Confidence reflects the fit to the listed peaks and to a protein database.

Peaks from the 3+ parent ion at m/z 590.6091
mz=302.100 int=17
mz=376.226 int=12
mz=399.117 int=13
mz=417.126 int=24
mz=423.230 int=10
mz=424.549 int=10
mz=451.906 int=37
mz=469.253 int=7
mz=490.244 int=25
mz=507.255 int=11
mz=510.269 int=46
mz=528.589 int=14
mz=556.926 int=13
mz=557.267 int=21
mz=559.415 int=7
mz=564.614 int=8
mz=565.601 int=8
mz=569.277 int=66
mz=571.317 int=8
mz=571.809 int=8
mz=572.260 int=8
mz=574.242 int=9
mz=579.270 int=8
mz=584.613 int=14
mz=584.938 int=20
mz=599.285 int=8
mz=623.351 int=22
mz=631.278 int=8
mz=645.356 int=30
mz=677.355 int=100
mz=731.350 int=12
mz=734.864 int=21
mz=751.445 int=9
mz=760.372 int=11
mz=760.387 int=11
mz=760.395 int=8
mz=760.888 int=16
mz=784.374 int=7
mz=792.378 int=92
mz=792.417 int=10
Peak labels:
- 302.100: b_3
- 376.226: y_6 2+
- 399.117: b_4-H2O
- 417.126: b_4
- 423.230: y_3
- 490.244: y_12 3+
- 510.269: y_4
- 528.589: y_13 3+
- 569.277: p-CH4SO 3+
- 571.317: y_9 2+
- 574.242: b_10 2+
- 584.613: p-H2O 3+
- 584.938: p-NH3 3+
- 623.351: y_5
- 645.356: y_11-CH4SO 2+
- 677.355: y_11 2+
- 731.350: internal PDRSM(+15.99)K
- 734.864: y_12 2+
- 751.445: y_6
- 792.378: y_13 2+
Interpretation: GEDDPDRSM(+15.99)KLSFRT
Certainty: secure
Alternatives: -
Modified residues: oxidation on M9; Molecular formula: C72H116N22O28S; Monoisotopic mass: 1768.8050 Da; Species: Mus musculus; Neutral mass: 1768.805 Da

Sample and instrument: The sample was prepared from Mus musculus. Recorded for this sample: material: pancreas; extract: endogenous peptide extract. The workflow contained no protease digestion step. The peptides were measured on timsTOF HT.